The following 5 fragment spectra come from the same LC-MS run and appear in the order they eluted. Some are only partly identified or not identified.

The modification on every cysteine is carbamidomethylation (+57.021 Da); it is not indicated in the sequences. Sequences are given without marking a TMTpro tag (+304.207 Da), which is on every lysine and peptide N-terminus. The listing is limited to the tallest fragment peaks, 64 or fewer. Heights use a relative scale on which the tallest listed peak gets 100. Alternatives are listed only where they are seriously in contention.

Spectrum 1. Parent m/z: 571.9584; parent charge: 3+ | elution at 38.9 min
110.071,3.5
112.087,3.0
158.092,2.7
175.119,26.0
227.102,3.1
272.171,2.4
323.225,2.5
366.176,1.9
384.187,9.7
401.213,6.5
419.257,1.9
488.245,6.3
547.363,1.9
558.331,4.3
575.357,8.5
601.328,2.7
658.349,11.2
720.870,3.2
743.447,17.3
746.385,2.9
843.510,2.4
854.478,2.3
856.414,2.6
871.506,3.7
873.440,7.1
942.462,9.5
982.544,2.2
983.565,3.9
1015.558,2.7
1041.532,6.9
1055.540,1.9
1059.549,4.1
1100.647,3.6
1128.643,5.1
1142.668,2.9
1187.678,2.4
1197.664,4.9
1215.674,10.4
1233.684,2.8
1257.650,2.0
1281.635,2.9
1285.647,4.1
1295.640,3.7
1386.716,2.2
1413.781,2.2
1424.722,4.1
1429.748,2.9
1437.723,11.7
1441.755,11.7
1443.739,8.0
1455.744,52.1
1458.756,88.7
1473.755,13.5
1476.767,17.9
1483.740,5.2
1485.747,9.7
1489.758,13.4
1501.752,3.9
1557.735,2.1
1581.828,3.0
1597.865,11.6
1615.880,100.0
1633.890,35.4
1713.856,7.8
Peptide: NRVS(ph)QSGLSPER 99%
Modifications: phosphorylation on S4
Intensity explained: 26%
Precursor neutral mass: 1712.853 Da
Residues the ladder does not order: V3-S4, Q5-S6, P10-E11
Peaks accounted for:
110.071,3.5 (?)
112.087,3.0 (R-NH3 immonium)
158.092,2.7 (y1-NH3)
175.119,26.0 (y1)
227.102,3.1 (?)
272.171,2.4 (?)
323.225,2.5 (?)
366.176,1.9 (?)
384.187,9.7 (y3-NH3)
401.213,6.5 (y3)
419.257,1.9 (b1)
488.245,6.3 (y4)
547.363,1.9 (a2)
558.331,4.3 (b2-NH3)
575.357,8.5 (b2)
601.328,2.7 (y5)
658.349,11.2 (y6)
720.870,3.2 (?)
743.447,17.3 (b4-H3PO4)
746.385,2.9 (?)
843.510,2.4 (?)
854.478,2.3 (?)
856.414,2.6 (y8-NH3)
871.506,3.7 (b5-H3PO4)
873.440,7.1 (y8)
942.462,9.5 (y9-H3PO4)
982.544,2.2 (?)
983.565,3.9 (?)
1015.558,2.7 (b7-H3PO4)
1041.532,6.9 (y10-H3PO4)
1055.540,1.9 (?)
1059.549,4.1 (?)
1100.647,3.6 (?)
1128.643,5.1 (b8-H3PO4)
1142.668,2.9 (?)
1187.678,2.4 (?)
1197.664,4.9 (?)
1215.674,10.4 (b9-H3PO4)
1233.684,2.8 (?)
1257.650,2.0 (?)
1281.635,2.9 (?)
1285.647,4.1 (?)
1295.640,3.7 (b9-H2O)
1386.716,2.2 (?)
1413.781,2.2 (?)
1424.722,4.1 (?)
1429.748,2.9 (?)
1437.723,11.7 (?)
1441.755,11.7 (?)
1443.739,8.0 (?)
1455.744,52.1 (?)
1458.756,88.7 (?)
1473.755,13.5 (?)
1476.767,17.9 (?)
1483.740,5.2 (?)
1485.747,9.7 (?)
1489.758,13.4 (?)
1501.752,3.9 (?)
1557.735,2.1 (?)
1581.828,3.0 (?)
1597.865,11.6 (?)
1615.880,100.0 (?)
1633.890,35.4 (?)
1713.856,7.8 (precursor)

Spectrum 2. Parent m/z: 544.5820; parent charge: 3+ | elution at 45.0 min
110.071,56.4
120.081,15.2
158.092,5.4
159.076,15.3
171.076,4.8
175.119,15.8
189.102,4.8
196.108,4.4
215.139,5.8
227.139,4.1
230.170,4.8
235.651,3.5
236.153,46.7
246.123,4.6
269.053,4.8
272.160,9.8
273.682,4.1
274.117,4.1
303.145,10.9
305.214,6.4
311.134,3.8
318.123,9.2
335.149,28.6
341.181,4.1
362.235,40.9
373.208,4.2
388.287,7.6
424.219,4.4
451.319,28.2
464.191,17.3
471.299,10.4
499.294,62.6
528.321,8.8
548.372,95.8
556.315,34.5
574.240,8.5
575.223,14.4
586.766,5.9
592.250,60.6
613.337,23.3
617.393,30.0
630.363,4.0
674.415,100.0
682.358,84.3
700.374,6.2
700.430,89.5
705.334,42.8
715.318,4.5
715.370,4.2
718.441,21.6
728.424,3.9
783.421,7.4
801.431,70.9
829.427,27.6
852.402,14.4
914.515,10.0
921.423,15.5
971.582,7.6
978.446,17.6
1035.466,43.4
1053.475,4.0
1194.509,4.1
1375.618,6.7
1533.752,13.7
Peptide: GHGGS(ph)FIQECR 99%
Modifications: phosphorylation on S5
Intensity explained: 50%
Source protein: Prickle planar cell polarity protein 2 (Prickle2, A0ABK0LLG8)
Precursor neutral mass: 1630.724 Da
Residues the ladder does not order: none
Peaks accounted for:
110.071,56.4 (H immonium)
120.081,15.2 (F immonium)
158.092,5.4 (y1-NH3)
159.076,15.3 (?)
171.076,4.8 (?)
175.119,15.8 (y1)
189.102,4.8 (?)
196.108,4.4 (?)
215.139,5.8 (?)
227.139,4.1 (?)
230.170,4.8 (?)
235.651,3.5 (?)
236.153,46.7 (?)
246.123,4.6 (?)
269.053,4.8 (?)
272.160,9.8 (?)
273.682,4.1 (?)
274.117,4.1 (?)
303.145,10.9 (?)
305.214,6.4 (cleaved tag)
311.134,3.8 (?)
318.123,9.2 (y2-NH3)
335.149,28.6 (y2)
341.181,4.1 (?)
362.235,40.9 (b1)
373.208,4.2 (?)
388.287,7.6 (?)
424.219,4.4 (?)
451.319,28.2 (?)
464.191,17.3 (y3)
471.299,10.4 (a2)
499.294,62.6 (b2)
528.321,8.8 (a3)
548.372,95.8 (?)
556.315,34.5 (b3)
574.240,8.5 (y4-H2O)
575.223,14.4 (y4-NH3)
586.766,5.9 (y10-H3PO4++)
592.250,60.6 (y4)
613.337,23.3 (b4)
617.393,30.0 (?)
630.363,4.0 (?)
674.415,100.0 (?)
682.358,84.3 (b5-H3PO4)
700.374,6.2 (?)
700.430,89.5 (?)
705.334,42.8 (y5)
715.318,4.5 (?)
715.370,4.2 (?)
718.441,21.6 (?)
728.424,3.9 (?)
783.421,7.4 (?)
801.431,70.9 (?)
829.427,27.6 (b6-H3PO4)
852.402,14.4 (y6)
914.515,10.0 (?)
921.423,15.5 (y7-H3PO4)
971.582,7.6 (?)
978.446,17.6 (y8-H3PO4)
1035.466,43.4 (y9-H3PO4)
1053.475,4.0 (?)
1194.509,4.1 (?)
1375.618,6.7 (?)
1533.752,13.7 (?)

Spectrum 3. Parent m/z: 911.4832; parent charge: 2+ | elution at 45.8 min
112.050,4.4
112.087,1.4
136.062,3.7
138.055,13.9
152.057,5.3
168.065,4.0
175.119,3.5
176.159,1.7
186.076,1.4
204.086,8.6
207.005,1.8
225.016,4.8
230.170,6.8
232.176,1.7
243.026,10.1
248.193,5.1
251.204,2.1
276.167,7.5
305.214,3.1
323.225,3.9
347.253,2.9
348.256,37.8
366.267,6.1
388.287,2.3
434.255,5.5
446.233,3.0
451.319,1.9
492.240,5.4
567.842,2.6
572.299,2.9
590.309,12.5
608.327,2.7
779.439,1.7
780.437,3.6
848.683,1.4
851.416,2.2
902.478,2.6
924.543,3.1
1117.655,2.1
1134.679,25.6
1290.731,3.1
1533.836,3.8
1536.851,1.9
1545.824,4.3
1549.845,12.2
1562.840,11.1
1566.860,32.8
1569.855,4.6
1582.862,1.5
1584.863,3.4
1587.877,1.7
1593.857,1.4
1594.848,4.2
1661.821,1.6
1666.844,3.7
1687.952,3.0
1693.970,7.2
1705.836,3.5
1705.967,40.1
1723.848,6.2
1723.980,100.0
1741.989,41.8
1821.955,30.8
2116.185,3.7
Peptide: ESS(ph)PLKSETR 80% or ES(ph)SPLKSETR 15%
The peaks do not settle the modification site.
Source protein: DmX-like protein 1 (Dmxl1, A0A8I5ZU67)
Precursor neutral mass: 1820.952 Da
Peaks accounted for for the leading candidate:
112.050,4.4 (?)
112.087,1.4 (R-NH3 immonium)
136.062,3.7 (?)
138.055,13.9 (?)
152.057,5.3 (?)
168.065,4.0 (?)
175.119,3.5 (y1)
176.159,1.7 (?)
186.076,1.4 (?)
204.086,8.6 (?)
207.005,1.8 (?)
225.016,4.8 (?)
230.170,6.8 (?)
232.176,1.7 (?)
243.026,10.1 (?)
248.193,5.1 (?)
251.204,2.1 (?)
276.167,7.5 (y2)
305.214,3.1 (cleaved tag)
323.225,3.9 (?)
347.253,2.9 (?)
348.256,37.8 (?)
366.267,6.1 (?)
388.287,2.3 (?)
434.255,5.5 (b1)
446.233,3.0 (?)
451.319,1.9 (?)
492.240,5.4 (y4)
567.842,2.6 (y7++)
572.299,2.9 (?)
590.309,12.5 (b3-H3PO4)
608.327,2.7 (?)
779.439,1.7 (?)
780.437,3.6 (?)
848.683,1.4 (?)
851.416,2.2 (?)
902.478,2.6 (precursor-H2O++)
924.543,3.1 (y5)
1117.655,2.1 (y7-NH3)
1134.679,25.6 (y7)
1290.731,3.1 (y9-H3PO4)
1533.836,3.8 (?)
1536.851,1.9 (?)
1545.824,4.3 (?)
1549.845,12.2 (?)
1562.840,11.1 (?)
1566.860,32.8 (?)
1569.855,4.6 (?)
1582.862,1.5 (?)
1584.863,3.4 (?)
1587.877,1.7 (?)
1593.857,1.4 (?)
1594.848,4.2 (?)
1661.821,1.6 (?)
1666.844,3.7 (?)
1687.952,3.0 (?)
1693.970,7.2 (?)
1705.836,3.5 (?)
1705.967,40.1 (?)
1723.848,6.2 (?)
1723.980,100.0 (?)
1741.989,41.8 (?)
1821.955,30.8 (precursor)
2116.185,3.7 (?)

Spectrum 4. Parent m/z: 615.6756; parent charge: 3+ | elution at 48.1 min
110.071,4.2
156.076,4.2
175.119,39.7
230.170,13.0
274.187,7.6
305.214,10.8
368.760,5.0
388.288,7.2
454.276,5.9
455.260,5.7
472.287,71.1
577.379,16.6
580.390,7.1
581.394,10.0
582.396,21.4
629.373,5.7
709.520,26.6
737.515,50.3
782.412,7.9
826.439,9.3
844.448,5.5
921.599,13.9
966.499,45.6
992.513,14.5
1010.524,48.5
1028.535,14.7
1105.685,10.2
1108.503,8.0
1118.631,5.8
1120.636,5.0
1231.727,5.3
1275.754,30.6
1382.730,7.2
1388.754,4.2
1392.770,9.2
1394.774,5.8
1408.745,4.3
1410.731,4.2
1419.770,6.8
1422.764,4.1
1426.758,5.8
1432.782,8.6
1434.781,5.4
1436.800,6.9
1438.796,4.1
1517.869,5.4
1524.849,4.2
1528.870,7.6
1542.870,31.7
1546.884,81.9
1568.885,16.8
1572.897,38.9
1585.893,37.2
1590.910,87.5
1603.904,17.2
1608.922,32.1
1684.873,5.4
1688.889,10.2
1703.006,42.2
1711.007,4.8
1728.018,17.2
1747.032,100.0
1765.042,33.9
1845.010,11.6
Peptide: KPSPSTS(ph)PTVR 80% or KPSPST(ph)SPTVR 15%
The peaks do not settle the modification site.
Source protein: MICAL-like protein 1 (Micall1, D3ZQL6)
Precursor neutral mass: 1844.005 Da
Peaks accounted for for the leading candidate:
110.071,4.2 (?)
156.076,4.2 (?)
175.119,39.7 (y1)
230.170,13.0 (?)
274.187,7.6 (y2)
305.214,10.8 (cleaved tag)
368.760,5.0 (?)
388.288,7.2 (?)
454.276,5.9 (y4-H2O)
455.260,5.7 (y4-NH3)
472.287,71.1 (y4)
577.379,16.6 (?)
580.390,7.1 (?)
581.394,10.0 (?)
582.396,21.4 (?)
629.373,5.7 (?)
709.520,26.6 (a1)
737.515,50.3 (b1)
782.412,7.9 (?)
826.439,9.3 (y8-H3PO4)
844.448,5.5 (?)
921.599,13.9 (b3)
966.499,45.6 (?)
992.513,14.5 (?)
1010.524,48.5 (y10-H3PO4)
1028.535,14.7 (?)
1105.685,10.2 (b5)
1108.503,8.0 (y10)
1118.631,5.8 (?)
1120.636,5.0 (?)
1231.727,5.3 (?)
1275.754,30.6 (b7-H3PO4)
1382.730,7.2 (?)
1388.754,4.2 (?)
1392.770,9.2 (?)
1394.774,5.8 (?)
1408.745,4.3 (?)
1410.731,4.2 (?)
1419.770,6.8 (?)
1422.764,4.1 (?)
1426.758,5.8 (?)
1432.782,8.6 (?)
1434.781,5.4 (?)
1436.800,6.9 (?)
1438.796,4.1 (?)
1517.869,5.4 (?)
1524.849,4.2 (?)
1528.870,7.6 (?)
1542.870,31.7 (?)
1546.884,81.9 (?)
1568.885,16.8 (?)
1572.897,38.9 (?)
1585.893,37.2 (?)
1590.910,87.5 (?)
1603.904,17.2 (?)
1608.922,32.1 (?)
1684.873,5.4 (?)
1688.889,10.2 (?)
1703.006,42.2 (?)
1711.007,4.8 (?)
1728.018,17.2 (?)
1747.032,100.0 (?)
1765.042,33.9 (?)
1845.010,11.6 (precursor)

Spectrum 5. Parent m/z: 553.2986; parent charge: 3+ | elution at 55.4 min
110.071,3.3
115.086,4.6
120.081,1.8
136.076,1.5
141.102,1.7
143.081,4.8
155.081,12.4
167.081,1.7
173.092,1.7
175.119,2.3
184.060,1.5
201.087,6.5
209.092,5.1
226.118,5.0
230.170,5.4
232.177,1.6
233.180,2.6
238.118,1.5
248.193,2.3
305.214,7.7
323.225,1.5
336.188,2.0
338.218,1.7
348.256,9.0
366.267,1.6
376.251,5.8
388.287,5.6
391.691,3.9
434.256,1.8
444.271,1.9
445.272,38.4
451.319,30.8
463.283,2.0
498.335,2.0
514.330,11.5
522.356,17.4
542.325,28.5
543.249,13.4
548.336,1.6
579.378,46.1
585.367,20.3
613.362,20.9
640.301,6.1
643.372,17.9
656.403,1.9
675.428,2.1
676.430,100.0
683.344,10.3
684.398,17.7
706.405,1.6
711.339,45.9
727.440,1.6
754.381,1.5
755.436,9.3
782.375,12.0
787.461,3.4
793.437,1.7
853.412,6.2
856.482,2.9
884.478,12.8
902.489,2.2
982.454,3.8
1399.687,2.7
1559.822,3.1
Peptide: AAS(ph)PASPSGPK 50% or AS(ph)APASPSGPK 35%
The order of two neighbouring residues is in doubt.
Precursor neutral mass: 1656.874 Da
Peaks accounted for for the leading candidate:
110.071,3.3 (?)
115.086,4.6 (?)
120.081,1.8 (?)
136.076,1.5 (?)
141.102,1.7 (?)
143.081,4.8 (?)
155.081,12.4 (?)
167.081,1.7 (?)
173.092,1.7 (?)
175.119,2.3 (?)
184.060,1.5 (?)
201.087,6.5 (?)
209.092,5.1 (?)
226.118,5.0 (?)
230.170,5.4 (?)
232.177,1.6 (?)
233.180,2.6 (?)
238.118,1.5 (?)
248.193,2.3 (?)
305.214,7.7 (cleaved tag)
323.225,1.5 (?)
336.188,2.0 (?)
338.218,1.7 (?)
348.256,9.0 (a1)
366.267,1.6 (?)
376.251,5.8 (b1)
388.287,5.6 (?)
391.691,3.9 (?)
434.256,1.8 (?)
444.271,1.9 (?)
445.272,38.4 (?)
451.319,30.8 (y1)
463.283,2.0 (?)
498.335,2.0 (?)
514.330,11.5 (?)
522.356,17.4 (?)
542.325,28.5 (?)
543.249,13.4 (?)
548.336,1.6 (?)
579.378,46.1 (?)
585.367,20.3 (?)
613.362,20.9 (b4-H3PO4)
640.301,6.1 (?)
643.372,17.9 (?)
656.403,1.9 (?)
675.428,2.1 (?)
676.430,100.0 (?)
683.344,10.3 (a4)
684.398,17.7 (b5-H3PO4)
706.405,1.6 (?)
711.339,45.9 (b4)
727.440,1.6 (?)
754.381,1.5 (a5)
755.436,9.3 (?)
782.375,12.0 (b5)
787.461,3.4 (?)
793.437,1.7 (?)
853.412,6.2 (?)
856.482,2.9 (?)
884.478,12.8 (?)
902.489,2.2 (?)
982.454,3.8 (?)
1399.687,2.7 (?)
1559.822,3.1 (?)

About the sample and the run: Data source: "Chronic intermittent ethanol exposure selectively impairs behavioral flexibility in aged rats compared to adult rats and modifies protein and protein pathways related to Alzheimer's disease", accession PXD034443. Organism of origin: Rattus norvegicus. The sample: material: hippocampus; time: aged (70 weeks old at start); extract: phosphopeptide enrichment; tmt mix: ethanol gavage and water gavage rats; fraction: 5. Digestion protease: trypsin. Instrument | Q Exactive HF.